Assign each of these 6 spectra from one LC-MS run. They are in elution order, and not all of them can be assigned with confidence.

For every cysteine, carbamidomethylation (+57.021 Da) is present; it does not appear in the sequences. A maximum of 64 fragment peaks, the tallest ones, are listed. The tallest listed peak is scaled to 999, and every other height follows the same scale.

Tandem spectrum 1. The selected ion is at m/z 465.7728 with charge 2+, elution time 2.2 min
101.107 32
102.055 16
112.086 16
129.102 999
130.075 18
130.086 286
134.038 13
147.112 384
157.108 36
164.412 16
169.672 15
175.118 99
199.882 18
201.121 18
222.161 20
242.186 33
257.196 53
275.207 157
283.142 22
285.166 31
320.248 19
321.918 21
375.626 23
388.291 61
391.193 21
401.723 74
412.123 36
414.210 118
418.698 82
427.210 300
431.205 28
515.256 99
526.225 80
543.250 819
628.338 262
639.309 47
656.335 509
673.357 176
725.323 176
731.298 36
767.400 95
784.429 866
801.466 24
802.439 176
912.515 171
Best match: RQEELKK [0.75]; else RQEEIKK [0.20]
Ions assigned (first sequence): y1 = 147.11, y2 = 275.21, y3 = 388.29, b2 = 285.17, b3 = 414.21, b4 = 543.25, b5 = 656.34, b6 = 784.43, y1-H2O = 129.10, y1-NH3 = 130.09, y2-H2O = 257.20, b4-NH3 = 526.23, b5-NH3 = 639.31, b6-NH3 = 767.40, a4 = 515.26, a5 = 628.34, int(LK) = 242.19, Imm-K = 101.11, Imm-E = 102.06, Imm-R-NH3 = 112.09

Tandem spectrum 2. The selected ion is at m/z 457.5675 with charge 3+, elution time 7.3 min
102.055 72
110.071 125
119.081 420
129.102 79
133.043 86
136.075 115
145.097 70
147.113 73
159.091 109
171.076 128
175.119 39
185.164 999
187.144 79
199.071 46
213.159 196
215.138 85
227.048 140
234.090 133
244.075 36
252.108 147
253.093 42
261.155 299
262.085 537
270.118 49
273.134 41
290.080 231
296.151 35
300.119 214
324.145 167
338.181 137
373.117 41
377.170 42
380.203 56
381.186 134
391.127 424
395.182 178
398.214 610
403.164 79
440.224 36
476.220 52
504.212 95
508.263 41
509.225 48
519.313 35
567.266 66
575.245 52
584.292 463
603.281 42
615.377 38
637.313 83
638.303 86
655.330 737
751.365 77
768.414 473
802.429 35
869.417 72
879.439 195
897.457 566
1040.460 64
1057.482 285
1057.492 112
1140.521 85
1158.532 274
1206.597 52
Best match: VITCEIAWHNK [0.99]
Modified residues: only the fixed ones | Elemental formula: C61H95N17O17S | Theoretical neutral mass: 1369.6813 Da | Mass error: -0.4 ppm | Stretches of unproven order: V1-I2
Ions assigned: y1 = 147.11, y2 = 261.16, y3 = 398.21, y4 = 584.29, y5 = 655.33, y6 = 768.41, y7 = 897.46, y8 = 1057.49, y9 = 1158.53, b2 = 213.16, b5 = 603.28, y1-H2O = 129.10, y3-H2O = 380.20, y3-NH3 = 381.19, y4-NH3 = 567.27, y5-NH3 = 638.30, y7-H2O = 879.44, y7-H2O 2+ = 440.22, y8-NH3 = 1040.46, y9-H2O = 1140.52, a2 = 185.16, int(IT-CO) = 187.14, int(IT) = 215.14, int(TC-CO) = 234.09, int(TC-H2O) = 244.08, int(HN) = 252.11, int(TC) = 262.09, int(CE) = 290.08, int(WH-CO) = 296.15, int(WH) = 324.15, int(TCE-H2O) = 373.12, int(TCE) = 391.13, int(AWH) = 395.18, int(CEI) = 403.16, int(ITCE) = 504.21, int(IAWH) = 508.26, int(AWHN) = 509.23, Imm-E = 102.06, Imm-H = 110.07, Imm-C(cam) = 133.04, Imm-W = 159.09

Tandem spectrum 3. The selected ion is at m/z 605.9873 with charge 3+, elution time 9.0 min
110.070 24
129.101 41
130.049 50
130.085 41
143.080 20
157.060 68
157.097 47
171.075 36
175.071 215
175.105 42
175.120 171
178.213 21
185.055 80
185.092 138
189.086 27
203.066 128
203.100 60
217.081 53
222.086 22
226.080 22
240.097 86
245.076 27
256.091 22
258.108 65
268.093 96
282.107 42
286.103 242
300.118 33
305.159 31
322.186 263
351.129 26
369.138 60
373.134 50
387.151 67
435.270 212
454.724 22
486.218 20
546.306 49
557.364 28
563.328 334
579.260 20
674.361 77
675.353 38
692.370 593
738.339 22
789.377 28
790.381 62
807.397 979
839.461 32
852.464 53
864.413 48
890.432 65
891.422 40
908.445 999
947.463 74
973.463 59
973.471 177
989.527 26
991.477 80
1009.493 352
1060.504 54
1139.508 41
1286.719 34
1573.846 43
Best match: NQASEALLHHANELIR [0.90]
Modified residues: none | Elemental formula: C77H126N26O25 | Theoretical neutral mass: 1814.9387 Da | Mass error: +0.7 ppm | Stretches of unproven order: N1-Q2, A3-E5, A6-L8, H10-I15
Ions assigned: y1 = 175.12, y7 = 852.46, y8 = 989.53, y11 = 1286.72, y14 = 1573.85, b2-NH3 = 226.08, b9-NH3 = 947.46, Imm-H = 110.07

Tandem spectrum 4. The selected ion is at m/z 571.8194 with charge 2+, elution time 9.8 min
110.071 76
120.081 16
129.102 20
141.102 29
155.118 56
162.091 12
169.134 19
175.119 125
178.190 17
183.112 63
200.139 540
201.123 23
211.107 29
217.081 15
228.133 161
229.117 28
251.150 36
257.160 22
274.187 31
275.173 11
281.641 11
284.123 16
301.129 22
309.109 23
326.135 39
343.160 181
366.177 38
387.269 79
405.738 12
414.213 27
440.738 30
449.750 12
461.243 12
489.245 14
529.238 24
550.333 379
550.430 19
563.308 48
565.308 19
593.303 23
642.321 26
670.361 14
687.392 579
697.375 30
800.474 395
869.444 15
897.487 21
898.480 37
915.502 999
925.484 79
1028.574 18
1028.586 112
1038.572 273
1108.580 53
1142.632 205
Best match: NIDLHYIVR [0.99]
Modified residues: none | Elemental formula: C52H83N15O14 | Theoretical neutral mass: 1141.6244 Da | Mass error: -0.1 ppm | Stretches of unproven order: none
Ions assigned: y1 = 175.12, y2 = 274.19, y3 = 387.27, y4 = 550.33, y5 = 687.39, y6 = 800.47, y7 = 915.50, y8 = 1028.59, b2 = 228.13, b3 = 343.16, b5 = 593.30, b7 = 869.44, y2-NH3 = 257.16, y5-NH3 = 670.36, y7-H2O = 897.49, y7-NH3 = 898.48, b2-NH3 = 211.11, b3-NH3 = 326.14, a2 = 200.14, a5 = 565.31, p-NH3 2+ = 563.31, p = 1142.63, int(ID-CO) = 201.12, int(ID) = 229.12, int(LH) = 251.15, int(HY) = 301.13, int(DLH) = 366.18, int(LHY) = 414.21, int(DLHY) = 529.24, Imm-H = 110.07

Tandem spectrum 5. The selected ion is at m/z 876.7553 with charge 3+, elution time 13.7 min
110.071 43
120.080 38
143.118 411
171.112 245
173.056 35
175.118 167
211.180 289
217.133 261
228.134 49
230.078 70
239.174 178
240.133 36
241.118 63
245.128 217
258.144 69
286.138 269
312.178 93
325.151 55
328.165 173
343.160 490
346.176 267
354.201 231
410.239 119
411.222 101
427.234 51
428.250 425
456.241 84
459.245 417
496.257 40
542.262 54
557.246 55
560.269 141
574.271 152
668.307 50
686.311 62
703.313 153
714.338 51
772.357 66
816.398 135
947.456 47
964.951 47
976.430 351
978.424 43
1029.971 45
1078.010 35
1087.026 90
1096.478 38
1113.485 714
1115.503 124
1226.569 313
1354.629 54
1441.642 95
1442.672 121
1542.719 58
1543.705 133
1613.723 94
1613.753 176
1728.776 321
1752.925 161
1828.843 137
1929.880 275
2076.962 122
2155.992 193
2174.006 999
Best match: GLDGIPFTVDATSQIHCIEDFHR [0.99]
Modified residues: only the fixed ones | Elemental formula: C115H174N32O37S | Theoretical neutral mass: 2627.2438 Da | Mass error: +0.1 ppm | Stretches of unproven order: G1-L2, P6-F7, T8-V9, T12-S13
Ions assigned: y1 = 175.12, y2 = 312.18, y3 = 459.25, y4 = 574.27, y5 = 703.31, y6 = 816.40, y7 = 976.43, y8 = 1113.49, y8 2+ = 557.25, y9 = 1226.57, y10 = 1354.63, y12 = 1542.72, y13 = 1613.75, y14 = 1728.78, y16 2+ = 964.95, b2 = 171.11, b3 = 286.14, b4 = 343.16, b5 = 456.24, y17-NH3 2+ = 1029.97, y18-NH3 = 2155.99, y18-H2O 2+ = 1078.01, b4-H2O = 325.15, a2 = 143.12, a3 = 258.14, a5 = 428.25, int(DG) = 173.06, int(PF-CO) = 217.13, int(PF) = 245.13, int(PFT-H2O) = 328.17, int(PFT) = 346.18, int(PFTVD) = 560.27, Imm-H = 110.07, Imm-F = 120.08

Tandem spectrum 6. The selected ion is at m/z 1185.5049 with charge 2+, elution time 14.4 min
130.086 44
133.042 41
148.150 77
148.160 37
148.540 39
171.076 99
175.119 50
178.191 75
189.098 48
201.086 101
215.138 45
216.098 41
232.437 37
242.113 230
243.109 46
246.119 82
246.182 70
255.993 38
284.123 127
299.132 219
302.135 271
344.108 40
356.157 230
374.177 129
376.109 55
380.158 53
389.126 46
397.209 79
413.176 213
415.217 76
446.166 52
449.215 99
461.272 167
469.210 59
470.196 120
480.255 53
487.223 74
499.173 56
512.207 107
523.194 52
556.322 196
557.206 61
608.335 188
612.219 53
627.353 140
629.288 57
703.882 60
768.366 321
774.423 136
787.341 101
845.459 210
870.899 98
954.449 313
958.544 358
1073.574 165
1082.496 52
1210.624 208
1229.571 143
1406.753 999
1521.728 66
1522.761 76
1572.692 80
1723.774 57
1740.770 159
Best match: [Acetyl]-AGAGGGGCPAGGNDFQWCFSQVK [0.99]
Modified residues: acetylation on the N-terminus | Elemental formula: C101H144N30O33S2 | Theoretical neutral mass: 2368.9954 Da | Mass error: -0.0 ppm | Stretches of unproven order: A1-G2, P9-A10, G11-D14, S20-Q21, V22-K23
Ions assigned: y2 = 246.18, y4 = 461.27, y5 = 608.34, y6 = 768.37, y7 = 954.45, y8 = 1082.50, y9 = 1229.57, y13 = 1572.69, y15 = 1740.77, y15 2+ = 870.90, b2 = 171.08, b3 = 242.11, b4 = 299.13, b5 = 356.16, b6 = 413.18, b7 = 470.20, y1-NH3 = 130.09, y15-NH3 = 1723.77, b8-H2O = 612.22, int(GAGG) = 243.11, int(PAGGND) = 512.21, int(CFSQ) = 523.19, Imm-C(cam) = 133.04

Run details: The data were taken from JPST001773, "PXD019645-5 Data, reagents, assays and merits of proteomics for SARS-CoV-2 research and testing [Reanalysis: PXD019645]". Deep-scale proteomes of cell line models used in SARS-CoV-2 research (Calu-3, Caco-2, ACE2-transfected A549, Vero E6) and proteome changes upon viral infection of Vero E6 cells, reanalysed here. The proteins had been digested by trypsin. Data were collected on Orbitrap Fusion Lumos.